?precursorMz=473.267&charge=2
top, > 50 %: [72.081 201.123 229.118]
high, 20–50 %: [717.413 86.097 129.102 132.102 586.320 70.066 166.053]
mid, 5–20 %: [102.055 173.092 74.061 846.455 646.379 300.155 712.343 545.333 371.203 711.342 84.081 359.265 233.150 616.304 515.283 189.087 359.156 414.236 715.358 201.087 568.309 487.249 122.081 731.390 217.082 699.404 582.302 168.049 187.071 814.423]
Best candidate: VEATGEKVL
Conf.: very high, 99%
Modified residues: none; Molecular formula: C41H72N10O15; Monoisotopic mass: 944.5179 Da; Explained intensity: 72%; Species: Homo sapiens; Neutral mass: 944.519 Da
Peaks accounted for: [(72.08, "V immonium"), (74.06, "T immonium"), (84.08, "K-NH3 immonium"), (86.10, "L/I immonium"), (102.06, "E immonium"), (132.10, "y(1)"), (173.09, "internal AT"), (187.07, "internal GE"), (201.09, "internal EA"), (201.12, "a(2)"), (229.12, "b(2)"), (300.16, "b(3)"), (359.16, "internal EATG"), (359.27, "y(3)"), (414.24, "internal GEKV"), (545.33, "y(5)"), (646.38, "y(6)"), (699.40, "y(7)-H2O"), (715.36, "b(7)"), (717.41, "y(7)"), (814.42, "b(8)"), (846.46, "y(8)")]

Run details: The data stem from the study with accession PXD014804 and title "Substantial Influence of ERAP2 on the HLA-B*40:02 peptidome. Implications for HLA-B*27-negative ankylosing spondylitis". Sample origin: Homo sapiens. The study asks how the aminopeptidase ERAP2 shapes the peptide repertoire presented by HLA-B*40:02, an MHC class I allele linked to ankylosing spondylitis. HLA-B*40:02-bound peptides from wild-type and CRISPR ERAP2-knockout C1R-B*40:02 transfectant cells were compared by label-free quantitative LC-MS/MS, with three independent preparations per cell line. Experimental condition: strain: HMy2.C1R transfected with HLA-B*40:02; material: B lymphoblastoid cells; extract: HLA class I-bound peptides (W6/32 immunoaffinity, acid elution). Digestion: none; peptides measured without protease treatment. Mass spectrometer: Q Exactive. Fragmentation method: HCD.